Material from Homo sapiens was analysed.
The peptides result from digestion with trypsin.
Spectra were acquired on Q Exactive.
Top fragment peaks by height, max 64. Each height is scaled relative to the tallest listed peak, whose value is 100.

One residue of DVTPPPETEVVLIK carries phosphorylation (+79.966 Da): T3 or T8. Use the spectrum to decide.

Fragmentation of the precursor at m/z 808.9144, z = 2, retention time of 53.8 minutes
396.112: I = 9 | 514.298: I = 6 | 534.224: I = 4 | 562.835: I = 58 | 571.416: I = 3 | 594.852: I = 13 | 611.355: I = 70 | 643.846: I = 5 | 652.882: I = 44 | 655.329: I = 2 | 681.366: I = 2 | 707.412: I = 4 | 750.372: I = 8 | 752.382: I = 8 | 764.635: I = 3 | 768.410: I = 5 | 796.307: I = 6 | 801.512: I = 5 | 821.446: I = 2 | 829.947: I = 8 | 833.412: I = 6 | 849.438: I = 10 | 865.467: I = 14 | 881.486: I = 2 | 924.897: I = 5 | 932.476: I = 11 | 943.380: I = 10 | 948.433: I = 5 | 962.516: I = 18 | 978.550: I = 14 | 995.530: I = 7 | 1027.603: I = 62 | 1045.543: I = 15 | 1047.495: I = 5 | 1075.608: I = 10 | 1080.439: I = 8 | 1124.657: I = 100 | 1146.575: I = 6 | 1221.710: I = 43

Localized to T3: DVT[Phospho]PPPETEVVLIK. Ion evidence (y(11) 2+ at 611.355, y(9) at 1027.603 and y(10) at 1124.657) fits T3, not T8.

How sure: 99%
Annotation: b(3) 396.112 | y(9) 2+ 514.298 | y(10) 2+ 562.835 | y(5) 571.416 | y(11) 2+ 611.355 | y(12)-H3PO4 2+ 652.882 | internal-PETEVV 655.329 | y(7) 801.512 | b(9)-H3PO4 948.433 | y(9) 1027.603 | b(10)-H3PO4 1047.495 | y(10) 1124.657 | b(11)-H3PO4 1146.575 | y(11) 1221.710